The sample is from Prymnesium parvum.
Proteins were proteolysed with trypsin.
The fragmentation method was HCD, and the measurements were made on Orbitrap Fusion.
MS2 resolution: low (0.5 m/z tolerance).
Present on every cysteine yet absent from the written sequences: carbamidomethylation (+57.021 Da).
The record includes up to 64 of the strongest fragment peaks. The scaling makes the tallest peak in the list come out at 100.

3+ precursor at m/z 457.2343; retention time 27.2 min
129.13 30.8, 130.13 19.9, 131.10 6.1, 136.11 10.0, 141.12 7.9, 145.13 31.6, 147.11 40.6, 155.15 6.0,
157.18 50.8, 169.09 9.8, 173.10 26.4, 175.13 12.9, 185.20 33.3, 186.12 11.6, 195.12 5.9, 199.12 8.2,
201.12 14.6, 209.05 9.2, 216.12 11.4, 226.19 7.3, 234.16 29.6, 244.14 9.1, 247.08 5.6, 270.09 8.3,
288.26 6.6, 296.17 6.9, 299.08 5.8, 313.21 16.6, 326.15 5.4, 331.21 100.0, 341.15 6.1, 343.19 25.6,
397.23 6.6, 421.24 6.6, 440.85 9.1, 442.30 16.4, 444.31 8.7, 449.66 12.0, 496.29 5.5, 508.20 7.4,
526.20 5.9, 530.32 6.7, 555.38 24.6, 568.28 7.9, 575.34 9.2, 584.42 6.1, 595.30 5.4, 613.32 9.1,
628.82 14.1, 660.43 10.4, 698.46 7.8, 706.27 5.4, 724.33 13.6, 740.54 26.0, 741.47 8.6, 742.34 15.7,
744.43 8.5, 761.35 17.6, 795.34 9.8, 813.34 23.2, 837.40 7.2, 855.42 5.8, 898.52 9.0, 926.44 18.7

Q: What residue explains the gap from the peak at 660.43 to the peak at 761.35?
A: The spacing comes out at 100.92. That corresponds to threonine (T), residue mass 101.05.

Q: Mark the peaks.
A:
y1+ +K	147.11
y2+ +S	234.16
y3+ +P	331.21
y4+ +I	444.31
y6+ +SE	660.43
y7+ +T	761.35
y8+ +H	898.52
y8++	449.66
y12++	628.82
b2+ +LA	185.20
b9+	926.44
y1-H2O+	129.13
y2-H2O+	216.12
y3-H2O+	313.21
y7-NH3+	744.43
y8-H2O++	440.85
y11-H2O++	584.42
a2+	157.18

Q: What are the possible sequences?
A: LAESAHTSEIPSK
Probability: 0.99
Also possible: none close

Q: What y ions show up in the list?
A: y1, y2, y3, y4, y6, y7, y8 and y12.